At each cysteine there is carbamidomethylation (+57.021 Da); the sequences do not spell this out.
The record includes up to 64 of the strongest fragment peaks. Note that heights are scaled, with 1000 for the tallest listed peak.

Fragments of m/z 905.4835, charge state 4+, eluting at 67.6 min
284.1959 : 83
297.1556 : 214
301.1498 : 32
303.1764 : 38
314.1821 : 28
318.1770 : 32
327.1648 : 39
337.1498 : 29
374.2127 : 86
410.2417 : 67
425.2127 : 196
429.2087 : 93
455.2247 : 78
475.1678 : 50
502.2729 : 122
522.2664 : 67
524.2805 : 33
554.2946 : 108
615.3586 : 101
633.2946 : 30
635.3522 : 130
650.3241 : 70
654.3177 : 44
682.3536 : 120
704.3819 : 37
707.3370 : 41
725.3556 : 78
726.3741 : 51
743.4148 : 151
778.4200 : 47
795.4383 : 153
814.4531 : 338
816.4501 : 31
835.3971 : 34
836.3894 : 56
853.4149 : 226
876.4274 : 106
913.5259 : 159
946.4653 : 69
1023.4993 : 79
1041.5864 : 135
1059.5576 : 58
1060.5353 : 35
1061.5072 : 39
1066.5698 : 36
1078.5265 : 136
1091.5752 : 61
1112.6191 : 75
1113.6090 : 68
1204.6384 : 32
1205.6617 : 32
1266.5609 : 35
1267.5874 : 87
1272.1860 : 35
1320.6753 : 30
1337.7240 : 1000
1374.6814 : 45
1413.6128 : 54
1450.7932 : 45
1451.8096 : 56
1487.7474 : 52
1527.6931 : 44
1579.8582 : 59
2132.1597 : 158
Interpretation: SVNQPQAQPQPQALPQTQVQLPQAQVAQLQAQR
Match probability: 0.99
Alternative assignments: none
Modified residues: none; Theoretical neutral mass: 3617.9026 Da; Precursor mass error: +0.6 ppm; Explained intensity: 75%; Cleavages seen: 19 of 32; Residues the ladder does not order: S1-N3, P5-Q6, P9-Q10, P11-A13, P15-Q20, P22-Q23, Q32-R33
Assigned peaks:
297.1556 → internal-PQA
301.1498 → b3
303.1764 → y2
327.1648 → internal-PQT
374.2127 → y3
410.2417 → internal-PQAL
425.2127 → internal-QPQA
429.2087 → b4
455.2247 → internal-PQTQ
502.2729 → y4
522.2664 → internal-PQAQP
524.2805 → internal-PQAQV
554.2946 → internal-PQTQV
615.3586 → y5
635.3522 → internal-PQPQAL
650.3241 → internal-PQAQPQ
654.3177 → b6
682.3536 → internal-PQTQVQ
707.3370 → b7-H2O
725.3556 → b7
743.4148 → y6
814.4531 → y7
835.3971 → b8-H2O
836.3894 → b8-NH3
853.4149 → b8
913.5259 → y8
1041.5864 → y9
1061.5072 → b10-NH3
1066.5698 → y19²⁺
1078.5265 → b10
1112.6191 → y10
1337.7240 → y12
1374.6814 → b13
1450.7932 → y13
1487.7474 → b14
2132.1597 → y19

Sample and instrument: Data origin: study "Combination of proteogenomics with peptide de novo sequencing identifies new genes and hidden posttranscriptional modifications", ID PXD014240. Sample from Sordaria macrospora. Conditions of this sample: strain: R19027 (wild type); genotype: wild type; genome: PRJNA391581; material: mycelium; time: 7 days; medium: BMM liquid medium; method: trypsin digestion, pH 8. Digestion protease: trypsin.